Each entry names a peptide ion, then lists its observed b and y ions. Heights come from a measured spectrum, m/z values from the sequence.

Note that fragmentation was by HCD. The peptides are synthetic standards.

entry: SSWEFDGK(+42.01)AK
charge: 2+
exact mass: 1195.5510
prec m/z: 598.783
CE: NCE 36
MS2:
147.113  110 "y(1)",
175.071  120 "b(2)",
218.150  240 "y(2)",
361.151  50 "b(3)",
388.255  130 "y(3)",
445.277  619 "y(4)",
560.304  430 "y(5)",
707.372  999 "y(6)",
836.415  759 "y(7)",
1022.494  150 "y(8)"

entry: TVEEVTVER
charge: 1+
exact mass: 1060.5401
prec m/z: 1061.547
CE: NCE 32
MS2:
175.119  999 "y(1)",
201.123  200 "b(2)",
304.162  170 "y(2)",
330.166  250 "b(3)",
459.209  519 "b(4)",
504.278  140 "y(4)",
558.277  210 "b(5)",
603.346  549 "y(5)",
659.325  220 "b(6)",
732.389  529 "y(6)"

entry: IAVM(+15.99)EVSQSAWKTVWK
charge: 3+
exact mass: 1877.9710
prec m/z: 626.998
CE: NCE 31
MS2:
147.113  310 "y(1)",
185.128  999 "b(2)",
284.197  160 "b(3)",
333.192  559 "y(2)",
424.245  50 "y(6)^2",
431.232  70 "b(4)",
432.261  110 "y(3)",
459.763  40 "y(7)^2",
503.279  100 "y(8)^2",
533.308  220 "y(4)",
560.275  90 "b(5)",
610.825  320 "y(10)^2",
659.343  70 "b(6)",
660.359  300 "y(11)^2",
661.403  260 "y(5)",
724.880  619 "y(12)^2",
798.398  849 "y(13)^2",
847.482  280 "y(6)",
847.932  420 "y(14)^2",
874.434  40 "b(8)",
883.451  360 "y(15)^2",
918.520  150 "y(7)",
1005.552  300 "y(8)",
1133.610  100 "y(9)",
1220.642  420 "y(10)",
1319.711  110 "y(11)",
1448.753  80 "y(12)"

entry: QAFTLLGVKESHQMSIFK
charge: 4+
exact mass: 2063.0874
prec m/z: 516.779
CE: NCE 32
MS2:
147.113  370 "y(1)",
200.103  60 "b(2)",
294.181  350 "y(2)",
377.202  30 "y(6)^2",
407.265  60 "y(3)",
437.907  50 "b(12)^3",
445.731  50 "y(7)^2",
464.243  90 "y(12)^3",
489.247  120 "y(8)^2",
494.297  190 "y(4)",
501.938  300 "y(13)^3",
539.632  190 "y(14)^3",
553.769  60 "y(9)^2",
573.315  380 "y(15)^3",
617.816  320 "y(10)^2",
622.338  70 "y(16)^3",
625.338  230 "y(5)",
656.356  70 "b(12)^2",
667.350  90 "y(11)^2",
695.861  999 "y(12)^2",
752.403  699 "y(13)^2",
753.396  519 "y(6)",
808.945  190 "y(14)^2",
859.469  140 "y(15)^2",
890.455  70 "y(7)",
977.487  100 "y(8)",
1106.530  100 "y(9)",
1234.625  50 "y(10)"

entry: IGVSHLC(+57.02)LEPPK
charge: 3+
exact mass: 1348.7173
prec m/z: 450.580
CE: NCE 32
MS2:
147.113  60 "y(1)",
171.113  60 "b(2)",
244.166  320 "y(2)",
341.218  999 "y(3)",
384.197  20 "b(7)^2",
470.261  30 "y(4)",
494.272  130 "b(5)",
497.263  160 "y(8)^2",
540.779  210 "y(9)^2",
583.345  20 "y(5)",
590.313  40 "y(10)^2",
618.824  400 "y(11)^2",
743.376  150 "y(6)",
767.387  90 "b(7)",
856.460  160 "y(7)",
993.519  60 "y(8)",
1080.551  50 "y(9)"

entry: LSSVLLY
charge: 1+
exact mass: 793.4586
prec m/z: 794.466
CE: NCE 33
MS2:
182.081  64 "y(1)",
201.123  181 "b(2)",
288.155  159 "b(3)",
295.165  149 "y(2)",
387.224  999 "b(4)",
500.308  446 "b(5)",
613.392  64 "b(6)"

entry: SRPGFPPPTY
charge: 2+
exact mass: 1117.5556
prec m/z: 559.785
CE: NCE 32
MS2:
182.081  120 "y(1)",
244.140  100 "b(2)",
273.145  30 "b(5)^2",
283.129  20 "y(2)",
321.672  549 "b(6)^2",
370.198  400 "b(7)^2",
380.182  70 "y(3)",
398.215  30 "b(4)",
418.724  90 "b(8)^2",
469.248  40 "b(9)^2",
477.234  320 "y(4)",
545.283  999 "b(5)",
574.287  310 "y(5)",
642.336  250 "b(6)",
739.389  60 "b(7)",
875.430  30 "y(8)",
937.489  100 "b(9)"

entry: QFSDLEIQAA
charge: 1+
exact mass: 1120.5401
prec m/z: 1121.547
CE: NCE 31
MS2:
276.134  428 "b(2)",
363.166  333 "b(3)",
478.193  666 "b(4)",
591.277  738 "b(5)",
720.320  999 "b(6)"

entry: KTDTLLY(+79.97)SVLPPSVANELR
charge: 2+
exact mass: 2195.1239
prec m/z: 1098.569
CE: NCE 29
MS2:
175.119  20 "y(1)",
345.177  40 "b(3)",
559.309  50 "b(5)",
602.326  40 "y(5)",
672.393  70 "b(6)",
885.479  50 "y(8)",
915.422  70 "b(7)",
982.532  999 "y(9)",
1002.454  30 "b(8)",
1095.616  180 "y(10)",
1101.523  110 "b(9)",
1194.684  40 "y(11)",
1214.607  460 "b(10)",
1281.716  80 "y(12)",
1524.746  50 "y(13)",
1637.830  50 "y(14)",
1851.962  20 "y(16)"

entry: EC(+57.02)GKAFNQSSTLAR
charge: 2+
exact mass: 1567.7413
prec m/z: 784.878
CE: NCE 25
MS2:
290.081  143 "b(2)",
546.234  285 "b(5)",
634.352  285 "y(6)",
640.341  428 "y(12)^2",
693.302  143 "b(6)",
720.357  428 "y(13)^2",
762.410  143 "y(7)",
876.453  428 "y(8)",
1023.522  571 "y(9)",
1094.559  999 "y(10)",
1279.675  143 "y(12)"